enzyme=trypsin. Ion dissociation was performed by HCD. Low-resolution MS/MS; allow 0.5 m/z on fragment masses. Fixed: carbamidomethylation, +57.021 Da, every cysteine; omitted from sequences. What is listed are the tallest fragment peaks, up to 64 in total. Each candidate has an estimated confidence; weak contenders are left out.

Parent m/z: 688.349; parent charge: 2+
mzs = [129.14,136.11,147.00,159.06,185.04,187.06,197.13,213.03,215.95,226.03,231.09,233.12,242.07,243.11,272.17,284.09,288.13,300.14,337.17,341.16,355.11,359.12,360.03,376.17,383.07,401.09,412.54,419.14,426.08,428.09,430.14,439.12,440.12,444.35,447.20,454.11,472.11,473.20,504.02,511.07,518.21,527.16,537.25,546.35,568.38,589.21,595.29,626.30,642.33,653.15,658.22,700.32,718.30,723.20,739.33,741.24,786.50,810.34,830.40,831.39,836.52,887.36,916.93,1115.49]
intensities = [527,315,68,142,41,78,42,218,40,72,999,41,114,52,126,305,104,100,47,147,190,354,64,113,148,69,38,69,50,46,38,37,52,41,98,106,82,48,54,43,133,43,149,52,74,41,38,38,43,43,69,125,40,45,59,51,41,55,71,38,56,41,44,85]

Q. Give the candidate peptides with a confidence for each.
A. YPDAVATWLKPD 0.99

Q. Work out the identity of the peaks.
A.
- imm. W, 159.06
- y2-H2O+, 213.03
- y2+, 231.09
- a2+, 233.12
- y3-H2O+, 341.16
- y3+, 359.12
- y3+ M+1, 360.03
- b3+, 376.17
- a4+, 419.14
- b4+, 447.20
- y4+, 472.11
- a5+, 518.21
- b5+, 546.35
- y5+, 658.22
- b7-H2O+, 700.32
- b7+, 718.30
- y7+, 830.40
- y7+ M+1, 831.39
- y10+, 1115.49

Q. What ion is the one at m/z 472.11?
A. The identity of the m/z 472.11 peak is y4+: the last 4 residues (LKPD), charge 1+.

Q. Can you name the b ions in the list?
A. b3, b4, b5 and b7.

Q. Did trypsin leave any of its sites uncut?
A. The peptide contains none.

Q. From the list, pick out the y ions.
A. y2, y3, y4, y5, y7 and y10.